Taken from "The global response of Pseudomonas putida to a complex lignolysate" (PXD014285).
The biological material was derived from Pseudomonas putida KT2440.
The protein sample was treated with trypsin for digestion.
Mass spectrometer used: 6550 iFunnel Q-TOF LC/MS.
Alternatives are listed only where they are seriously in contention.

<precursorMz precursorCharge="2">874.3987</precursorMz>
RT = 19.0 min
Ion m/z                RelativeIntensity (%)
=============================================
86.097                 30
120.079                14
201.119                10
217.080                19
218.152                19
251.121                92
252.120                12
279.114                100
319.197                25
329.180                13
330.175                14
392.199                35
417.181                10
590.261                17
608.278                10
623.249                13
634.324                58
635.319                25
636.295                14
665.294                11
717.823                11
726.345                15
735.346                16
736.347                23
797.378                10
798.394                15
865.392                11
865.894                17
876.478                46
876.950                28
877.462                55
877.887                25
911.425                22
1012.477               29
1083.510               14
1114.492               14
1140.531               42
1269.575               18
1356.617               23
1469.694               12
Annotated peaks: y2 +AK (218.152), y3 +T (319.197), y6 +PSM (634.324), y7 +Y (797.378), y8 +N (911.425), y9 +T (1012.477), y10 +A (1083.510), y11 +G (1140.531), y12 +E (1269.575), y13 +S (1356.617), y14 +I (1469.694), y14^2 (735.346), b2 +MF (279.114), b3 +I (392.199), b5 +SE (608.278), b6 +G (665.294), b10 (1114.492), y14-18^2 (726.345), b5-18 (590.261), a2 (251.121), precursor-18^2 (865.392), precursor-17^2 (865.894), SE internal (217.080), PSMT internal (417.181), imm(L/I) (86.097), imm(F) (120.079)
Match: MFISEGATNYPSMTAK
Match probability: 0.99
Formula: C76H118N18O25S2; Calculated monoisotopic mass: 1746.7957 Da; Explained intensity: 69%; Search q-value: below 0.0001; Observed mass: 1746.783 Da; Stretches of unproven order: M1-F2, P11-M13, A15-K16